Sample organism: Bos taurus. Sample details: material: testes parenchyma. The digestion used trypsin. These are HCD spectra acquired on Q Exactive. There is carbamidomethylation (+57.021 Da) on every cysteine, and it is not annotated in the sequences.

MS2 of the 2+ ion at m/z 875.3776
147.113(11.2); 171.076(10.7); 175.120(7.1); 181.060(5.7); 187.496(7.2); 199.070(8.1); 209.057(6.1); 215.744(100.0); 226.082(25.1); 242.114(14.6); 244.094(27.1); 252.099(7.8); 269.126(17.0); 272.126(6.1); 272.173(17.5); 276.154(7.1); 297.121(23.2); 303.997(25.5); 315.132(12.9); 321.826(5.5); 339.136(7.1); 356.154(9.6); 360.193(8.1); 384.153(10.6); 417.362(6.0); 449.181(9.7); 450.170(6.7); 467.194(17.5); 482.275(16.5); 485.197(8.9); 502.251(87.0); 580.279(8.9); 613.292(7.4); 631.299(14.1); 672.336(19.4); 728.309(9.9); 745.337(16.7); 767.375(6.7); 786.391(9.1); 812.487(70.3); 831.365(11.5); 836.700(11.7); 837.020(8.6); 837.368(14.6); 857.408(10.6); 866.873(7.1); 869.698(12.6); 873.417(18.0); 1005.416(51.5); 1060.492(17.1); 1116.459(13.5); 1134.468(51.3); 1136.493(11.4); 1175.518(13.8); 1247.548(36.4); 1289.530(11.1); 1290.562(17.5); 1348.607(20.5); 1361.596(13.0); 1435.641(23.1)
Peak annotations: 147.113 (y1); 276.154 (y2); 502.251 (y4); 631.299 (y5); 1134.468 (y9); 1247.548 (y10); 1348.607 (y11); 1435.641 (y12); 244.094 (b2); 315.132 (b3); 745.337 (b7); 1005.416 (b9); 613.292 (y5-18); 1116.459 (y9-18); 226.082 (b2-18); 297.121 (b3-18); 384.153 (b4-18); 485.197 (b5-18); 728.309 (b7-17); 866.873 (precursor-17(2+))
First choice: ENASTLEMENEPEEK
Match probability: 0.99
Alternatives: nothing close
Modifications: none
Chemical formula: C70H112N18O32S
Theoretical neutral mass: 1748.7411 Da
Mass error: -0.2 ppm
Backbone bonds with an ion: 11 of 14
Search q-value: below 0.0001
Protein match: Pinin (PNN, P79122)
Position in protein: 454-468
Measured neutral mass: 1748.741 Da
Residues the ladder does not order: E1-N2, M8-E9, P12-E13